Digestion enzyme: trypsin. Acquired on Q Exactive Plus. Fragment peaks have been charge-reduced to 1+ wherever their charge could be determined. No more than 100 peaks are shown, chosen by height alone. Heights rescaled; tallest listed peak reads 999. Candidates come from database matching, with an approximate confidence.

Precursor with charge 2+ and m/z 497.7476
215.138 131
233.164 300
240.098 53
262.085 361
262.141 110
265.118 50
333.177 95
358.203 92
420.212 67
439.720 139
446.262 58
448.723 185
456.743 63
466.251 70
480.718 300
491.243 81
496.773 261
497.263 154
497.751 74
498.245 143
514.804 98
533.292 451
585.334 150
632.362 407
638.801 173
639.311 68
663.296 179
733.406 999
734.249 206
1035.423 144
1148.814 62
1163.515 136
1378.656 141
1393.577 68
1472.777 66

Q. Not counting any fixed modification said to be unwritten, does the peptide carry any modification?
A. Yes, specifically oxidation on M2.

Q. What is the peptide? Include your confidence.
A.
1) NM[Oxidation]TVSLADK	99%

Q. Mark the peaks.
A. {"733.406": "y7+", "533.292": "y5+", "632.362": "y6+", "262.085": "b2+", "262.141": "y2+", "333.177": "y3+", "358.203": "y7-H2O++", "446.262": "y4+"}

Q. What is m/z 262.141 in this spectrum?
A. m/z 262.141 corresponds to y2+, i.e. the last 2 residues (DK), charge 1+.

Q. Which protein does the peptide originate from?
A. Glycerol-3-phosphate dehydrogenase (SAMN05444388_10950, A0A1M5RXL9), residues 94 to 102 (other genes whose proteins hold it: 1).

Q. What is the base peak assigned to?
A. m/z 733.406 is due to y7+, that is, the last 7 residues (TVSLADK), charge 1+.

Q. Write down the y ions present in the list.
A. y2, y3, y4, y5, y6 and y7.